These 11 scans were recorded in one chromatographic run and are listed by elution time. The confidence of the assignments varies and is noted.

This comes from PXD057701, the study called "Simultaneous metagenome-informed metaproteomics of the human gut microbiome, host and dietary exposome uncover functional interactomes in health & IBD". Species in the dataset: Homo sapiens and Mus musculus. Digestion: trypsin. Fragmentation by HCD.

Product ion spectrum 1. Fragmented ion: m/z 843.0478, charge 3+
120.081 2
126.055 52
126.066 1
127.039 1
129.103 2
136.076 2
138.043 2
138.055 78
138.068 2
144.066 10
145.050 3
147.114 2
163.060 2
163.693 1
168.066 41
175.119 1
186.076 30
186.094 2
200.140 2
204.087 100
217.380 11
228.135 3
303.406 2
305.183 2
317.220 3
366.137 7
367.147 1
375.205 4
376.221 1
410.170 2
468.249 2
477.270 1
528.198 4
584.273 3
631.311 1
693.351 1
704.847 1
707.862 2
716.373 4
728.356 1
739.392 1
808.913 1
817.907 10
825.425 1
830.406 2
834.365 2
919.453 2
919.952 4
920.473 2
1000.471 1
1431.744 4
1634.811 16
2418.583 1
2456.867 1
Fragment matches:
147.114 → y1 +K
305.183 → y3 +SA
376.221 → y4 +A
477.270 → y5 +T
693.351 → y7 +SE
830.406 → y8 +H
228.135 → b2 +NL
375.205 → b3 +F
739.392 → b6 +LNH
129.103 → y1-18
200.140 → a2
138.055 → HexNAc fragment oxonium
144.066 → HexNAc fragment oxonium
168.066 → HexNAc-2H2O oxonium
186.076 → HexNAc-H2O oxonium
204.087 → HexNAc oxonium
366.137 → HexHexNAc oxonium
528.198 → Hex2HexNAc oxonium
716.373 → Y0(2+)
817.907 → Y1(2+)
919.453 → Y2(2+)
1000.471 → Y3(2+)
1431.744 → Y0
1634.811 → Y1
120.081 → F immonium
919.952 → Y2(2+) M+1
Leading candidate: NLFLN[+1095.3966]HSETASAK (0.90)

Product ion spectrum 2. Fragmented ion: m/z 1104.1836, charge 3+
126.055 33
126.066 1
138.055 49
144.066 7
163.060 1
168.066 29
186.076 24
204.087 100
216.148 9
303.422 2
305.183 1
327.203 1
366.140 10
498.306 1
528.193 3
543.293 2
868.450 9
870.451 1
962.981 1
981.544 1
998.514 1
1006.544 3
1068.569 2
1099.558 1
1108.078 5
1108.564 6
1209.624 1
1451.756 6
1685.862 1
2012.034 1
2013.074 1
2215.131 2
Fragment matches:
498.306 → y4
868.450 → y8
981.544 → y9 +L
1068.569 → y10 +S
1451.756 → y14
1685.862 → y16 +SF
327.203 → b3 +VNL
543.293 → b5-18
138.055 → HexNAc fragment oxonium
144.066 → HexNAc fragment oxonium
168.066 → HexNAc-2H2O oxonium
186.076 → HexNAc-H2O oxonium
204.087 → HexNAc oxonium
366.140 → HexHexNAc oxonium
528.193 → Hex2HexNAc oxonium
1006.544 → Y0(2+)
1108.078 → Y1(2+)
1209.624 → Y2(2+)
2012.034 → Y0
2215.131 → Y1
Leading candidate: VN[+1298.4760]LSFPSAQSLPASDTHLK (0.90)

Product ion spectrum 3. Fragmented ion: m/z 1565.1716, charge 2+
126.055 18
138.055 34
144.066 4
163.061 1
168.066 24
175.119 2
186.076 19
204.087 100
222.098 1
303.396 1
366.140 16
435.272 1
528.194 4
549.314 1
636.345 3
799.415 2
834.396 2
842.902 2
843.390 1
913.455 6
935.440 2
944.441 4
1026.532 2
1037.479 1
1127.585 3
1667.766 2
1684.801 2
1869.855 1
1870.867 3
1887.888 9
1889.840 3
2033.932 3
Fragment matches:
175.119 → y1 +R
435.272 → y3 +FL
549.314 → y4 +N
636.345 → y5 +S
799.415 → y6 +Y
913.455 → y7 +N
1026.532 → y8 +I
1127.585 → y9 +T
138.055 → HexNAc fragment oxonium
144.066 → HexNAc fragment oxonium
168.066 → HexNAc-2H2O oxonium
186.076 → HexNAc-H2O oxonium
204.087 → HexNAc oxonium
366.140 → HexHexNAc oxonium
528.194 → Hex2HexNAc oxonium
842.902 → Y0(2+)
944.441 → Y1(2+)
1684.801 → Y0
1887.888 → Y1
2033.932 → Y1+Fuc
Leading candidate: QADNETINYSNFLR with an N-glycan of composition HexNAc4Hex3Fuc1 (+1444.534 Da); the site is not settled (0.90)

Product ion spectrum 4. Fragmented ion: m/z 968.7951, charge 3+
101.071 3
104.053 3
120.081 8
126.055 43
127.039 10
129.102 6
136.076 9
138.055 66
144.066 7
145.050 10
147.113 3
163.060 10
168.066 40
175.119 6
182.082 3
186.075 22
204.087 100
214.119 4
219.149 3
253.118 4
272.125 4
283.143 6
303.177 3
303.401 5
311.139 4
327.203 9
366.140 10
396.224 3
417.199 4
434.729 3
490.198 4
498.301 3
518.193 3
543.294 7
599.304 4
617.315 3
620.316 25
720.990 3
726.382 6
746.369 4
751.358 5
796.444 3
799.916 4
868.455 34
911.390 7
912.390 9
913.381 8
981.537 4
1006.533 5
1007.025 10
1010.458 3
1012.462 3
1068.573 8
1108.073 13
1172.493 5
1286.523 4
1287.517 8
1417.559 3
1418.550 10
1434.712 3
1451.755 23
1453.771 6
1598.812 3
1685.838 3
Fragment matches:
147.113 → y1 +K
498.301 → y4 +THL
868.455 → y8
434.729 → y8(2+)
981.537 → y9 +L
1068.573 → y10 +S
1451.755 → y14
726.382 → y14(2+)
1598.812 → y15 +F
799.916 → y15(2+)
1685.838 → y16 +S
214.119 → b2 +VN
327.203 → b3 +L
129.102 → y1-18
1434.712 → y14-17
396.224 → b4-18
543.294 → b5-18
138.055 → HexNAc fragment oxonium
144.066 → HexNAc fragment oxonium
168.066 → HexNAc-2H2O oxonium
186.075 → HexNAc-H2O oxonium
204.087 → HexNAc oxonium
366.140 → HexHexNAc oxonium
1006.533 → Y0(2+)
1108.073 → Y1(2+)
101.071 → Q immonium
120.081 → F immonium
Leading candidate: VN[+892.3172]LSFPSAQSLPASDTHLK (0.90)

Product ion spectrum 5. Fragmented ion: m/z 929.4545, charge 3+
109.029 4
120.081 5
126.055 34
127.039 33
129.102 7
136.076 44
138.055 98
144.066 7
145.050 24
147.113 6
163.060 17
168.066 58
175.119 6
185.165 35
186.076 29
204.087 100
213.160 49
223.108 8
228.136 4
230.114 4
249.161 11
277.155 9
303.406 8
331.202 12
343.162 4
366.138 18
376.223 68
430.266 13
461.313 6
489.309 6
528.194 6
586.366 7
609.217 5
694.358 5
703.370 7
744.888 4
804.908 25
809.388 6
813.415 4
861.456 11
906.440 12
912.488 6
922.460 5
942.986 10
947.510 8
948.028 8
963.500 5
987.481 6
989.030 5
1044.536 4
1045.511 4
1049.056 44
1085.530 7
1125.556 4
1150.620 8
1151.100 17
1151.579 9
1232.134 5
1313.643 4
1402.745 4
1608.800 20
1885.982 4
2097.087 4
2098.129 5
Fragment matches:
147.113 → y1 +K
430.266 → y4 +PVS
703.370 → y12(2+)
213.160 → b2 +VL
376.223 → b3 +Y
489.309 → b4 +L
586.366 → b5 +P
129.102 → y1-18
694.358 → y12-18(2+)
185.165 → a2
461.313 → a4
138.055 → HexNAc fragment oxonium
144.066 → HexNAc fragment oxonium
168.066 → HexNAc-2H2O oxonium
186.076 → HexNAc-H2O oxonium
204.087 → HexNAc oxonium
366.138 → HexHexNAc oxonium
528.194 → Hex2HexNAc oxonium
947.510 → Y0(2+)
1049.056 → Y1(2+)
249.161 → internal LY-28
277.155 → internal LY
136.076 → Y immonium
Leading candidate: VLYLPAYN[+892.3172]C[+57.0215]TLRPVSK (0.90)

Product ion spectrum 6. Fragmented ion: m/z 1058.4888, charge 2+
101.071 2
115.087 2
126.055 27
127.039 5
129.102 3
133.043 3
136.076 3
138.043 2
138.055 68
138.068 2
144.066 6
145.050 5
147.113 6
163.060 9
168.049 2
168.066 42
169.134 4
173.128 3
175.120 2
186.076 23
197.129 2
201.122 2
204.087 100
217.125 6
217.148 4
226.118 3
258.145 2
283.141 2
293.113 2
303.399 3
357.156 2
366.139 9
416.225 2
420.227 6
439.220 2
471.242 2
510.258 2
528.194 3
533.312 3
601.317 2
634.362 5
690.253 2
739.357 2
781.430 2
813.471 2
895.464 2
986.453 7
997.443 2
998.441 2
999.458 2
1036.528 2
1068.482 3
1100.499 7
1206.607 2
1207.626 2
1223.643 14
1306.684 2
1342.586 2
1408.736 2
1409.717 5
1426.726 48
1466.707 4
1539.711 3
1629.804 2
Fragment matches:
147.113 → y1 +K
420.227 → y3 +C[+57.0215]I
533.312 → y4 +L
634.362 → y5 +T
781.430 → y6 +F
895.464 → y7 +N
201.122 → b2 +SL
129.102 → y1-18
173.128 → a2
138.055 → HexNAc fragment oxonium
144.066 → HexNAc fragment oxonium
168.066 → HexNAc-2H2O oxonium
186.076 → HexNAc-H2O oxonium
204.087 → HexNAc oxonium
366.139 → HexHexNAc oxonium
528.194 → Hex2HexNAc oxonium
1223.643 → Y0
1426.726 → Y1
1629.804 → Y2
101.071 → Q immonium
133.043 → C(cam) immonium
Leading candidate: SLQN[+892.3172]FTLC[+57.0215]IK (0.90)

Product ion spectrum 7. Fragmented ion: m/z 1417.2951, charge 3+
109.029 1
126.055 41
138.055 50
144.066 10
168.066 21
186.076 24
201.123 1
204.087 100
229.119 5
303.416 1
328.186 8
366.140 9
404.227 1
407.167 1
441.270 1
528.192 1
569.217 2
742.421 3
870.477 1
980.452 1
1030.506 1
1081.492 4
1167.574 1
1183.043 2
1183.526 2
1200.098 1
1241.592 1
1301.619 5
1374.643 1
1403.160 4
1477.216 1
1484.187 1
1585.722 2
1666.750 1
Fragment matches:
404.227 → y3 +TQR
742.421 → y6 +PQI
870.477 → y7 +Q
1030.506 → y8 +C[+57.0215]
1167.574 → y9 +H
229.119 → b2 +DL
328.186 → b3 +V
441.270 → b4 +I
201.123 → a2
138.055 → HexNAc fragment oxonium
144.066 → HexNAc fragment oxonium
168.066 → HexNAc-2H2O oxonium
186.076 → HexNAc-H2O oxonium
204.087 → HexNAc oxonium
366.140 → HexHexNAc oxonium
528.192 → Hex2HexNAc oxonium
1200.098 → Y0(2+)
1301.619 → Y1(2+)
1374.643 → Y1+Fuc(2+)
1403.160 → Y2(2+)
1484.187 → Y3(2+)
Leading candidate: DLVIPGWN[+1850.6926]SSYHC[+57.0215]QPQITQR (0.90)

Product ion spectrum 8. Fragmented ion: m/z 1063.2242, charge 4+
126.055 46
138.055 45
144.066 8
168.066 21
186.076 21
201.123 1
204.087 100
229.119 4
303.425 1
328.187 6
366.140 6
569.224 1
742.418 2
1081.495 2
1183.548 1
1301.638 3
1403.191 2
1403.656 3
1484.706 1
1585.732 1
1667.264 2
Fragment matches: no assignments
Leading candidate: no confident match

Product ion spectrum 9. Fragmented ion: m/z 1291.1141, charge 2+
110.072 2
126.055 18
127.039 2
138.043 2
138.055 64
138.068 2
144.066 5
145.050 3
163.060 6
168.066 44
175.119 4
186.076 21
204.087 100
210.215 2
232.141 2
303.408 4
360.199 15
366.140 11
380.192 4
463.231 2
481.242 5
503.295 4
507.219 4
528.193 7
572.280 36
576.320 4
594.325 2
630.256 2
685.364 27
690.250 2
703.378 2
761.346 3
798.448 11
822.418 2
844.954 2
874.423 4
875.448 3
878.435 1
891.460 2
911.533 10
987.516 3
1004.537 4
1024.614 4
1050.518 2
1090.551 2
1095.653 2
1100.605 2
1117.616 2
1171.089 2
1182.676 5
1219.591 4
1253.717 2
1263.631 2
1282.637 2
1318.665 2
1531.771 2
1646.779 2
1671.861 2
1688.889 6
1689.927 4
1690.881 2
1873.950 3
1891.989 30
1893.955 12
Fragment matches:
175.119 → y1 +R
232.141 → y2 +G
360.199 → y3 +Q
572.280 → y5 +PD
685.364 → y6 +L
798.448 → y7 +I
911.533 → y8 +L
1024.614 → y9 +L
1095.653 → y10 +A
1182.676 → y11 +S
1253.717 → y12 +A
507.219 → b5
891.460 → b9
1004.537 → b10 +I
1117.616 → b11 +L
761.346 → b8-17
874.423 → b9-17
987.516 → b10-17
1100.605 → b11-17
138.055 → HexNAc fragment oxonium
144.066 → HexNAc fragment oxonium
168.066 → HexNAc-2H2O oxonium
186.076 → HexNAc-H2O oxonium
204.087 → HexNAc oxonium
366.140 → HexHexNAc oxonium
528.193 → Hex2HexNAc oxonium
844.954 → Y0(2+)
1688.889 → Y0
1891.989 → Y1
Leading candidate: YTGN[+892.3172]ASALLILPDQGR (0.90)

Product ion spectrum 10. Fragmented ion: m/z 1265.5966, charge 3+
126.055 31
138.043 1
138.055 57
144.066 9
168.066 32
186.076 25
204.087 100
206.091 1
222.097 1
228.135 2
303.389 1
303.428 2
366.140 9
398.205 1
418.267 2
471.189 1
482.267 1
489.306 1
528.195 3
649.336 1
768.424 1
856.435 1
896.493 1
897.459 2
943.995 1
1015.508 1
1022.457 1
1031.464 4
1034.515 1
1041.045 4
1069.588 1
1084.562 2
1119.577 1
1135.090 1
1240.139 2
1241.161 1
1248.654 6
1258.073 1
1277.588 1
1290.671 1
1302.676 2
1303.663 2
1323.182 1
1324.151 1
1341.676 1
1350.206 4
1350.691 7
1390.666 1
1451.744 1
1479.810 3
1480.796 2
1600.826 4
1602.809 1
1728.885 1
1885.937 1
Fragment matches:
418.267 → y4
489.306 → y5 +A
649.336 → y6 +C[+57.0215]
897.459 → y8 +TF
1034.515 → y9 +H
1277.588 → y11 +NE
1390.666 → y12 +L
1600.826 → y14 +PI
1728.885 → y15 +Q
1041.045 → y19(2+)
1084.562 → y20(2+) +S
1135.090 → y21(2+) +T
228.135 → b2 +NL
768.424 → b8
896.493 → b9 +Q
856.435 → y15-17(2+)
398.205 → b4-18
138.055 → HexNAc fragment oxonium
144.066 → HexNAc fragment oxonium
168.066 → HexNAc-2H2O oxonium
186.076 → HexNAc-H2O oxonium
204.087 → HexNAc oxonium
366.140 → HexHexNAc oxonium
528.195 → Hex2HexNAc oxonium
1248.654 → Y0(2+)
1350.206 → Y1(2+)
1451.744 → Y2(2+)
Leading candidate: N[+1298.4760]LTSPVGVQPILNEHTFC[+57.0215]AGLTK (0.90)

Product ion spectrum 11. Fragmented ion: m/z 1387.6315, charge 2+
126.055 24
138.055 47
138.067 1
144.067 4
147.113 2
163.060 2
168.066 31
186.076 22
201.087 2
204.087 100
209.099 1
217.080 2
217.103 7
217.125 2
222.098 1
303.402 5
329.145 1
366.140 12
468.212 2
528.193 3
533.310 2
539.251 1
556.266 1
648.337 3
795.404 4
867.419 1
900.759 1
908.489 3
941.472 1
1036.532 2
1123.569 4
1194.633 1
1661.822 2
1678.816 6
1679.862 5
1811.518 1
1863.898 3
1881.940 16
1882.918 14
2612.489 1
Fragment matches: no assignments
Leading candidate: unknown